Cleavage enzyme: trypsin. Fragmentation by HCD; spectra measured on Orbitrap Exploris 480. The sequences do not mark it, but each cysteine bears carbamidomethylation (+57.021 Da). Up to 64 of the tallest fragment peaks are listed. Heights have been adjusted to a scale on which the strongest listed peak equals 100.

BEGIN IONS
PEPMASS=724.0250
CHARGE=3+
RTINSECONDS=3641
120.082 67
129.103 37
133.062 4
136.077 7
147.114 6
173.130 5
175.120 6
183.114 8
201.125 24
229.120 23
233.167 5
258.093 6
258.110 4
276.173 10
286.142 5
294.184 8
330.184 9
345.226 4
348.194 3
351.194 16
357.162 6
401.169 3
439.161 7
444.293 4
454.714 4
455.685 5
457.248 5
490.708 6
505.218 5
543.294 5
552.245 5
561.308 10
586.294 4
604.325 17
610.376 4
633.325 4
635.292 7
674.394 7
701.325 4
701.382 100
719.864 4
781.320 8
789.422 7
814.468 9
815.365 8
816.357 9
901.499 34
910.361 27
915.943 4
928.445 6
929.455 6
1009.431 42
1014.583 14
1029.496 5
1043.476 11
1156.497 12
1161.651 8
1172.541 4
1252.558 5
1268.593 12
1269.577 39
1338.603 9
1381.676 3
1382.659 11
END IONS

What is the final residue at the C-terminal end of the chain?
Arginine, symbol R.

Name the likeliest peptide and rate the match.
GEHDINDEVFLSLPCVLGR (0.99)

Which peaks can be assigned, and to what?
  175.12 y1
  345.23 y3
  444.29 y4
  604.33 y5
  701.38 y6
  351.19 y6^2
  814.47 y7
  901.50 y8
  1014.58 y9
  1161.65 y10
  439.16 b4
  552.25 b5
  781.32 b7
  910.36 b8
  455.69 b8^2
  1009.43 b9
  505.22 b9^2
  1156.50 b10
  1269.58 b11
  635.29 b11^2
  1252.56 b11-17
  1338.60 b12-18
  173.13 internal LS-28
  183.11 internal LS-18
  201.13 internal LS
  229.12 internal DI
  258.09 internal PC
  330.18 internal FLS-18
  348.19 internal FLS
  357.16 internal PCV
  120.08 immonium F

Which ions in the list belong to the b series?
b4, b5, b7, b8, b9, b10 and b11.

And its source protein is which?
L-lactate dehydrogenase (LOC113506948, A0A5H1ZR53), residues 311 to 329.